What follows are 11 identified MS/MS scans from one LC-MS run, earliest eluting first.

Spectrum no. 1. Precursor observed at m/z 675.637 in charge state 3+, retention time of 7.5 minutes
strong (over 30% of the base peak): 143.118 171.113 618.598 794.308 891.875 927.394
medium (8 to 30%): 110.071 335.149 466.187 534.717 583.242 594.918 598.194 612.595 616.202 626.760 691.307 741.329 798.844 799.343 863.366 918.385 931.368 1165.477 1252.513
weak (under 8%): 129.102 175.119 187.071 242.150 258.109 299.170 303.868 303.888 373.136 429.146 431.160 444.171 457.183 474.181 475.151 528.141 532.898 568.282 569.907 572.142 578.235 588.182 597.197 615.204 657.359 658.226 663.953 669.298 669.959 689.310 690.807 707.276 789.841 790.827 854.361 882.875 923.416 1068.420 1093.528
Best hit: GIAGEDTKSPHHSENEC(cam)R isolated at M+1
How sure: very strong
PTMs: carbamidomethylation on C17
Calculated monoisotopic mass: 2022.8814 Da
Matched intensity: 83%
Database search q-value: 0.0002
From protein: A-kinase anchor protein SPHKAP (SPHKAP, Q2M3C7)
Order not shown by the fragments: G1-I2, N15-E16
Peak labels:
- a2, 143.118
- y16^2, 927.394
- b2, 171.113
- y16^3, 618.598
- y15^2, 891.875
- y6, 794.308
- y9, 1165.477
- y7^2, 466.187
- y7, 931.368
- y12^2, 741.329
- y13^2 13C, 799.343
- Imm-H, 110.071
- y15^3, 594.918
- y13^2, 798.844
- y10, 1252.513
- y2, 335.149
- y8^2, 534.717
- y14^2, 863.366
- y9^2, 583.242
- y10^2, 626.760
- y16-18^2, 918.385
- y11^2 13C, 691.307
- b3, 242.150
- b11, 1093.528
- y5, 707.276
- y15-18^2, 882.875
- int AGE, 258.109
- y1, 175.119
- y7-18^2, 457.183
- int ENE, 373.136
- y11^2, 690.807
- int GE, 187.071
- y4, 578.235
- y13-18^2, 789.841
- y8, 1068.420
- y14-18^2, 854.361
- b4, 299.170
- parent-18^3, 669.298

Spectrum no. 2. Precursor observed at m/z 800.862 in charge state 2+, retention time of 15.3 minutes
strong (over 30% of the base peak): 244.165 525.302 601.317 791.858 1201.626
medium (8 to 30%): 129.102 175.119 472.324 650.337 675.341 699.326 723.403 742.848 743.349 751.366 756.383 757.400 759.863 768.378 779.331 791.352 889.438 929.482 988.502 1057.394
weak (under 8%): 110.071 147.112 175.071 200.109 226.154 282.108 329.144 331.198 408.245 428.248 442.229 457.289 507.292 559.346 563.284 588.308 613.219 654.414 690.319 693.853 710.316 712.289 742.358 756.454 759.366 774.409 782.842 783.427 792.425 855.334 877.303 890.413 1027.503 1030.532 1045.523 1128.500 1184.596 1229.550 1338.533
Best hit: DSSGQ(deam)HVDVSPTSQR
How sure: strong
PTMs: deamidation on Q5
Calculated monoisotopic mass: 1599.7125 Da
Matched intensity: 19%
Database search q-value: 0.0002
From protein: Aconitate hydratase, mitochondrial (ACO2, Q99798)
Order not shown by the fragments: S2-Q5, P11-Q14
Peak labels:
- parent-18^2, 791.858
- y8, 889.438
- y14^2, 743.349
- y1, 175.119
- y9, 988.502
- y6, 675.341
- y10^2, 563.284
- y7, 774.409
- b6, 613.219
- y5, 588.308
- Imm-H, 110.071
- b7, 712.289
- a2, 175.071

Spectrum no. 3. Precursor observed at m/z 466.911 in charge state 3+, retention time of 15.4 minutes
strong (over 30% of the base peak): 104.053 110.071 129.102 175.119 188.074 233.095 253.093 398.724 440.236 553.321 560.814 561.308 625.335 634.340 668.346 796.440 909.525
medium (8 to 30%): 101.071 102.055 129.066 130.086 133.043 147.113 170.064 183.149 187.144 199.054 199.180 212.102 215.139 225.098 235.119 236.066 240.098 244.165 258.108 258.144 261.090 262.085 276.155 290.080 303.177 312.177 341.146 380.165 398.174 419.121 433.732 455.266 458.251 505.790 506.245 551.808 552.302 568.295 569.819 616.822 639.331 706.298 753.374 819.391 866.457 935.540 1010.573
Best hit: MEQTIKDLQHR
How sure: very strong
PTMs: none
Calculated monoisotopic mass: 1397.7085 Da
Matched intensity: 59%
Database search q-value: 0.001
Order not shown by the fragments: none
Peak labels:
- Imm-M, 104.053
- y6, 796.440
- y5, 668.346
- y1, 175.119
- a2, 233.095
- y9-17^2, 561.308
- y4, 553.321
- y3, 440.236
- y10^2, 634.340
- Imm-H, 110.071
- y10-18^2, 625.335
- y9-18^2, 560.814
- y6^2, 398.724
- y7, 909.525
- y8^2, 505.790
- y2, 312.177
- b2, 261.090
- y8, 1010.573
- y9^2, 569.819
- int TI-28, 187.144
- Imm-Q, 101.071
- Imm-E, 102.055
- int TI, 215.139
- int EQ-18, 240.098
- y7^2, 455.266
- int EQ, 258.108

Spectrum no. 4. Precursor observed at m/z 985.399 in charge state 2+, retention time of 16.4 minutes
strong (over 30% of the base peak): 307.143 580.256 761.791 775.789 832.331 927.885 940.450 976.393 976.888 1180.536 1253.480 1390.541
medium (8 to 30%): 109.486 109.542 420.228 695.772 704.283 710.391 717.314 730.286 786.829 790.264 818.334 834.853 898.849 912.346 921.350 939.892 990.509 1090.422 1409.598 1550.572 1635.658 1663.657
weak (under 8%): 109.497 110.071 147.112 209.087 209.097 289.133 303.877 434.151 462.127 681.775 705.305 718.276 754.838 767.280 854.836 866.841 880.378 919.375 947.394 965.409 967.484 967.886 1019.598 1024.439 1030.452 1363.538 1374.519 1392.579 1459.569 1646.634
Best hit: N(deam)GEC(cam)VNDRGSYHC(cam)IC(cam)K
How sure: very strong
PTMs: deamidation on N1, carbamidomethylation on C4, carbamidomethylation on C13 and carbamidomethylation on C15
Calculated monoisotopic mass: 1968.7877 Da
Matched intensity: 67%
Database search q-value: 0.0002
From protein: Fibrillin-1 (FBN1, P35555)
Order not shown by the fragments: G2-E3, N6-D7, G9-S10
Peak labels:
- parent-17^2, 976.888
- y15^2, 927.885
- y2, 307.143
- b13^2, 775.789
- b12, 1390.541
- y4, 580.256
- parent-18^2, 976.393
- y9, 1180.536
- b11, 1253.480
- b14^2, 832.331
- y3, 420.228
- b15^2, 912.346
- b12^2, 695.772
- b14, 1663.657
- y13^2, 834.853
- b7, 790.264
- y5, 717.314
- a14, 1635.658
- b10, 1090.422
- b13, 1550.572
- y11, 1409.598
- b4, 462.127
- y8, 1024.439
- y2-18, 289.133
- y15-17^2, 919.375
- Imm-H, 110.071
- y11-17, 1392.579
- y1, 147.112
- y12^2, 754.838
- y11^2, 705.305
- y6, 880.378
- b13-17^2, 767.280
- b14-17, 1646.634
- int C(cam)IC(cam), 434.151

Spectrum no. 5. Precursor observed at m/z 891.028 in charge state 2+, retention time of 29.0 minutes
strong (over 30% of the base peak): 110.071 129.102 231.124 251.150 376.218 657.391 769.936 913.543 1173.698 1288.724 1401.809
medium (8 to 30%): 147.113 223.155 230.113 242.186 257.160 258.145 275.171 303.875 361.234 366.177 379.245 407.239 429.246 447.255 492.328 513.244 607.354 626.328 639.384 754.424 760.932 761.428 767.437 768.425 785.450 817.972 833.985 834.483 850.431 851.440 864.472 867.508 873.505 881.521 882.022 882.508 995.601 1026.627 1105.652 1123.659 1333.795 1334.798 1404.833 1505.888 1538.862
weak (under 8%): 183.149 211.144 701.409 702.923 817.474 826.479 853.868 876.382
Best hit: LKHLDFLKQPLATQK isolated at M+1
How sure: very strong
PTMs: none
Calculated monoisotopic mass: 1779.0407 Da
Matched intensity: 88%
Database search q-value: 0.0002
From protein: Microtubule-associated protein 1B (MAP1B, P46821)
Order not shown by the fragments: P10-L11
Peak labels:
- y6, 657.391
- y13^2, 769.936
- y11, 1288.724
- y1-18, 129.102
- y3, 376.218
- y12, 1401.809
- y8, 913.543
- Imm-H, 110.071
- y10, 1173.698
- int HL, 251.150
- b7, 867.508
- b3-18, 361.234
- y4, 447.255
- b3, 379.245
- b9, 1123.659
- b5, 607.354
- y7-17, 768.425
- b6, 754.424
- parent-18^2 13C, 882.022
- b4, 492.328
- b9-18, 1105.652
- b2, 242.186
- y9, 1026.627
- y7, 785.450
- y2-17, 258.145
- y2, 275.171
- parent-18^2, 881.521
- y14^2 13C, 834.483
- int HLD, 366.177
- b8, 995.601
- int HL-28, 223.155
- y13-17^2, 761.428
- b12, 1404.833
- y2-18, 257.160
- y14^2, 833.985
- y7-18, 767.437
- y13, 1538.862
- b11 13C, 1334.798
- y6-18, 639.384
- y1, 147.113
- y13-18^2, 760.932
- b14^2 13C, 817.972
- b11, 1333.795
- int TQ, 230.113
- b13, 1505.888
- int HLDF, 513.244
- y4-18, 429.246
- int PL-28, 183.149
- int PL, 211.144
- y12^2, 701.409
- b14^2, 817.474
- b12^2, 702.923

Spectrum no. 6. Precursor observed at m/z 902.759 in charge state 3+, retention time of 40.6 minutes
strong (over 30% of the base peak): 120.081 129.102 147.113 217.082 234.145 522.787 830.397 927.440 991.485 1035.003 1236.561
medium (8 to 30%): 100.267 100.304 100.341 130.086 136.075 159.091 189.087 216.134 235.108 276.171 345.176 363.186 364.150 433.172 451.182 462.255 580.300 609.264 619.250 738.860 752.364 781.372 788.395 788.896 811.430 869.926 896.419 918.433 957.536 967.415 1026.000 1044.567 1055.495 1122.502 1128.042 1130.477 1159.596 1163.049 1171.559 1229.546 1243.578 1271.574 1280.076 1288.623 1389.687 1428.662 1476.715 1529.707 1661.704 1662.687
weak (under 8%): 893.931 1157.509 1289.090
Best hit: SEFSWSKDYVSTEDSPRLEVESK isolated at M+1
How sure: very strong
PTMs: none
Calculated monoisotopic mass: 2704.2504 Da
Matched intensity: 87%
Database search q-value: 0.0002
From protein: Myomesin-1 (MYOM1, P52179)
Order not shown by the fragments: S1-E2, T12-E13, P16-E19
Peak labels:
- y2, 234.145
- y18^2, 1035.003
- y1-18, 129.102
- b2, 217.082
- b21^2, 1236.561
- y21^3, 830.397
- y9^2, 522.787
- y17^2, 991.485
- y16^2, 927.440
- Imm-F, 120.081
- y1, 147.113
- y13, 1476.715
- parent-18^3, 896.419
- y20^2, 1171.559
- y2-18, 216.134
- y19^2, 1128.042
- b3, 364.150
- a2, 189.087
- y15^2, 869.926
- y13^2, 738.860
- b4, 451.182
- y9, 1044.567
- b8, 967.415
- b4-18, 433.172
- b9, 1130.477
- y20^3, 781.372
- y10, 1159.596
- Imm-W, 159.091
- b10, 1229.546
- b19^2, 1122.502
- b5-18, 619.250
- y4, 462.255
- y1-17, 130.086
- y12, 1389.687
- y14^2 13C, 788.896
- b14, 1661.704
- y3-18, 345.176
- b22^2, 1280.076
- y3, 363.186
- y18-18^2, 1026.000
- y10^2, 580.300
- int FS, 235.108
- y8, 957.536
- y14^2, 788.395
- Imm-Y, 136.075
- y16-18^2, 918.433
- b22-17^2, 1271.574

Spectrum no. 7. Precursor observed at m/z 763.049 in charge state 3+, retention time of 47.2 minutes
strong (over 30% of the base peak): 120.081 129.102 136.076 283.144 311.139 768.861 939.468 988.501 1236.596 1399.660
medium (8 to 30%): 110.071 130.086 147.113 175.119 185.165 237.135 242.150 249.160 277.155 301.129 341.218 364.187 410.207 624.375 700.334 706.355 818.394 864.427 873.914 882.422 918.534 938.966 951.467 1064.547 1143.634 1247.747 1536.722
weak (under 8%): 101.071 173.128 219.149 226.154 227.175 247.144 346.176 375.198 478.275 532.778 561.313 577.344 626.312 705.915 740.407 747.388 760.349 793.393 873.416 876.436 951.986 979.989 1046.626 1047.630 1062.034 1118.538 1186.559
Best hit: YFVLQVHYGDISAFRDNNK isolated at M+1
How sure: very strong
PTMs: none
Calculated monoisotopic mass: 2285.1229 Da
Matched intensity: 80%
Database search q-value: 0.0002
From protein: Peptidyl-glycine alpha-amidating monooxygenase (PAM, P19021)
Order not shown by the fragments: G9-D10, F14-D16
Peak labels:
- Imm-Y, 136.076
- a2, 283.144
- b2, 311.139
- y13^2, 768.861
- y1-18, 129.102
- Imm-F, 120.081
- y16^2 13C, 939.468
- y17^2, 988.501
- y11, 1236.596
- y12, 1399.660
- y16^2, 938.966
- b3, 410.207
- y14^2, 818.394
- Imm-H, 110.071
- y8, 951.467
- y15-17^2, 873.914
- int VLQ, 341.218
- y1, 147.113
- y13, 1536.722
- y9, 1064.547
- y12^2, 700.334
- y7, 864.427
- y15^2, 882.422
- int LQ, 242.150
- int VH, 237.135
- int HY, 301.129
- y1-17, 130.086
- y15-18^2, 873.416
- y18^2, 1062.034
- y17-17^2, 979.989
- Imm-Q, 101.071
- y16^3, 626.312
- y13-17^2, 760.349
- y9^2, 532.778
- int FV-28, 219.149
- y6, 793.393
- int LQVH, 478.275
- int FV, 247.144
- y3, 375.198

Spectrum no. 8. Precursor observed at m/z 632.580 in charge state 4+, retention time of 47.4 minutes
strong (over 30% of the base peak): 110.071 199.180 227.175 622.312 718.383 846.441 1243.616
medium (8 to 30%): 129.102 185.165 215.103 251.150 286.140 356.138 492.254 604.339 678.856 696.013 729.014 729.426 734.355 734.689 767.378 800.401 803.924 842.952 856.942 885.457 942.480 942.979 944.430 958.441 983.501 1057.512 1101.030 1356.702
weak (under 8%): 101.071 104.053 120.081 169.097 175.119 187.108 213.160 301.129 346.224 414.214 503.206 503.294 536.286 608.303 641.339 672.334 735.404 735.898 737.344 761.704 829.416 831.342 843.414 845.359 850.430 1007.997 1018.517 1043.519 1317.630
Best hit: LLVDAMNYHLLPYHQNTLQSR isolated at M+1
How sure: very strong
PTMs: none
Calculated monoisotopic mass: 2525.2849 Da
Matched intensity: 78%
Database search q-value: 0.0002
From protein: Kelch-like protein 31 (KLHL31, Q9H511)
Order not shown by the fragments: P12-Y13, L18-S20
Peak labels:
- a2, 199.180
- y10, 1243.616
- b2, 227.175
- Imm-H, 110.071
- y7, 846.441
- y10^2, 622.312
- y6, 718.383
- y8^2, 492.254
- y13^2, 803.924
- y18^3 13C, 734.689
- y11^2, 678.856
- int LV-28, 185.165
- y19^3, 767.378
- int VDA, 286.140
- y17^3, 696.013
- y15^2 13C, 942.979
- int VD, 215.103
- y18^3, 734.355
- y8, 983.501
- y11, 1356.702
- b9, 1057.512
- y15^2, 942.480
- y18^2, 1101.030
- y5, 604.339
- y14^2, 885.457
- int HL, 251.150
- y16^3, 672.334
- Imm-M, 104.053
- y17^2, 1043.519
- int YH, 301.129
- int LV, 213.160
- y16^2, 1007.997
- y7-17, 829.416
- int YHL, 414.214
- y1, 175.119
- int VD-28, 187.108
- y4, 503.294
- y13^3, 536.286
- Imm-Q, 101.071

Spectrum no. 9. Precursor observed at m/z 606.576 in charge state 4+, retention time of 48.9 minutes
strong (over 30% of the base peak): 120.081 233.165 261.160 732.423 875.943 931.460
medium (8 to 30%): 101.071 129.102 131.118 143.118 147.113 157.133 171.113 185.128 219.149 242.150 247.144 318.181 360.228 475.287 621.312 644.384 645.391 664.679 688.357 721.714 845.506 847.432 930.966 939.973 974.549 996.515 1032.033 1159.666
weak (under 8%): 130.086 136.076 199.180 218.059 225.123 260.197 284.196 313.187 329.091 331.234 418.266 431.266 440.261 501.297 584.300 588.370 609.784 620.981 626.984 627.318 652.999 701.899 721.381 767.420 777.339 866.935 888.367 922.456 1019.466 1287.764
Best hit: LFVALQGC(cam)MDKGKELSGLGSALK isolated at M+1
How sure: very strong
PTMs: carbamidomethylation on C8
Calculated monoisotopic mass: 2421.2760 Da
Matched intensity: 90%
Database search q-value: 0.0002
From protein: Very long-chain specific acyl-CoA dehydrogenase, mitochondrial (ACADVL, P49748)
Order not shown by the fragments: L1-F2, G12-K13
Peak labels:
- a2, 233.165
- Imm-F, 120.081
- y17^2, 875.943
- b2, 261.160
- y18-17^2, 931.460
- y8, 732.423
- int VA, 171.113
- int AL-28, 157.133
- y18^2, 939.973
- y19^2, 996.515
- y1-18, 129.102
- y7, 645.391
- y9, 845.506
- int FV-28, 219.149
- y10, 974.549
- y1, 147.113
- y20^2, 1032.033
- int VA-28, 143.118
- y19^3, 664.679
- y12, 1159.666
- y5, 475.287
- int LQ, 242.150
- Imm-Q, 101.071
- y20^3, 688.357
- int AL, 185.128
- y13^2, 644.384
- int FV, 247.144
- y21^3 13C, 721.714
- y16^2, 847.432
- int FVA, 318.181
- y18-18^2, 930.966
- b3, 360.228
- y1-17, 130.086
- y18^3 13C, 627.318
- y17-18^2, 866.935
- y2, 260.197
- int VAL, 284.196
- y15^2, 767.420
- y21^3, 721.381
- int ALQ, 313.187
- int GC(cam), 218.059
- y13, 1287.764
- y14^2, 701.899
- b4, 431.266
- y6, 588.370
- y4, 418.266
- y3, 331.234
- y18^3, 626.984
- y17^3, 584.300

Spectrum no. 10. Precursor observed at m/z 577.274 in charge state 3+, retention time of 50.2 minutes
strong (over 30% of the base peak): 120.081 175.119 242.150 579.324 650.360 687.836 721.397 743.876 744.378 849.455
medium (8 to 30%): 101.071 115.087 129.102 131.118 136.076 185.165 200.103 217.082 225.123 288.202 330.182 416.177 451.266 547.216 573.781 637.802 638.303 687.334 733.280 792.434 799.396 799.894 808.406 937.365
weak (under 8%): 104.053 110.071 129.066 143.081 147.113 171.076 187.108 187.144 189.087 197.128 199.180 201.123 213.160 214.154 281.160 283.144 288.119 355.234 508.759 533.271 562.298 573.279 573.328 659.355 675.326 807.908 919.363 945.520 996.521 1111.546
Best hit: TDAQMADFGAAAQYLR isolated at M+1
How sure: very strong
PTMs: none
Calculated monoisotopic mass: 1727.7937 Da
Matched intensity: 48%
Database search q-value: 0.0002
From protein: Myosin-6 (MYH6, P13533)
Order not shown by the fragments: T1-D2
Peak labels:
- Imm-F, 120.081
- y5, 650.360
- y6, 721.397
- y4, 579.324
- y8, 849.455
- y1, 175.119
- y3, 451.266
- b7, 733.280
- int AQ, 200.103
- y7, 792.434
- b2, 217.082
- Imm-Y, 136.076
- b4, 416.177
- Imm-Q, 101.071
- b9, 937.365
- y2, 288.202
- b5, 547.216
- int AA-28, 115.087
- y4-17, 562.298
- b9-18, 919.363
- int GA, 129.066
- Imm-M, 104.053
- b3, 288.119
- y9, 996.521
- int AA, 143.081
- y10, 1111.546
- a2, 189.087

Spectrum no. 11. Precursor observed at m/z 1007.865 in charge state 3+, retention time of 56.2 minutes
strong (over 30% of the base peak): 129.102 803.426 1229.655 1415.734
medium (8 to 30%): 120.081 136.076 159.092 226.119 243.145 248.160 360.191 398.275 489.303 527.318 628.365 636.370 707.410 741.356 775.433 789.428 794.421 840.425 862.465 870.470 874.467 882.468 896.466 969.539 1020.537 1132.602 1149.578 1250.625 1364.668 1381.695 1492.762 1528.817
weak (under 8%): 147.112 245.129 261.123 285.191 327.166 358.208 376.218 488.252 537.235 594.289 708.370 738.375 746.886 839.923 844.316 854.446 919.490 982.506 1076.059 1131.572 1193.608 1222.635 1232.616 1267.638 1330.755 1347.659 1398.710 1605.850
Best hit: KGVLETFSGTETNKIWPYVYAFLQTK isolated at M+1
How sure: very strong
PTMs: none
Calculated monoisotopic mass: 3019.5695 Da
Matched intensity: 83%
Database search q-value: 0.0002
From protein: GTP:AMP phosphotransferase AK3, mitochondrial (AK3, Q9UIJ7)
Order not shown by the fragments: K1-V3
Peak labels:
- y10, 1229.655
- y11, 1415.734
- y1-18, 129.102
- b15^2, 803.426
- b15-18^2, 794.421
- y7, 870.470
- b11, 1149.578
- b13, 1364.668
- b16^2, 896.466
- Imm-Y, 136.076
- Imm-F, 120.081
- b12, 1250.625
- Imm-W, 159.092
- y12, 1528.817
- b7, 775.433
- y5, 636.370
- b5, 527.318
- y6, 707.410
- y9, 1132.602
- b4, 398.275
- b8, 862.465
- y4, 489.303
- y8, 969.539
- y2, 248.160
- b10, 1020.537
- b14, 1492.762
- int PYVYAF, 741.356
- int PYV, 360.191
- int NK, 243.145
- b6, 628.365
- b14-17^2, 738.375
- b3, 285.191
- int PY, 261.123
- y1, 147.112
- b12-18, 1232.616
- y11^2, 708.370
- y3-18, 358.208
- b14^2, 746.886
- int PYVYA, 594.289
- a12, 1222.635
- b9, 919.490
- y11-17, 1398.710
- b15, 1605.850
- y3, 376.218
- b11-18, 1131.572
- b19^2, 1076.059

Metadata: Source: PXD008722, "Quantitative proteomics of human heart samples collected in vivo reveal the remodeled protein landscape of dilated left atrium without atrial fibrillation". The sample was sourced from Homo sapiens. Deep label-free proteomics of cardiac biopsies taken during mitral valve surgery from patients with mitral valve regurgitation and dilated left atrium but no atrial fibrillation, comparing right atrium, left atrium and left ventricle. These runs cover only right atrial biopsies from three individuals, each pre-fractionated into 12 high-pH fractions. Sample conditions: material: right atrium biopsy; clinical group: mitral valve regurgitation; fraction: 6. The proteins underwent trypsin digestion. MS2 spectra: HCD, acquired on Q Exactive.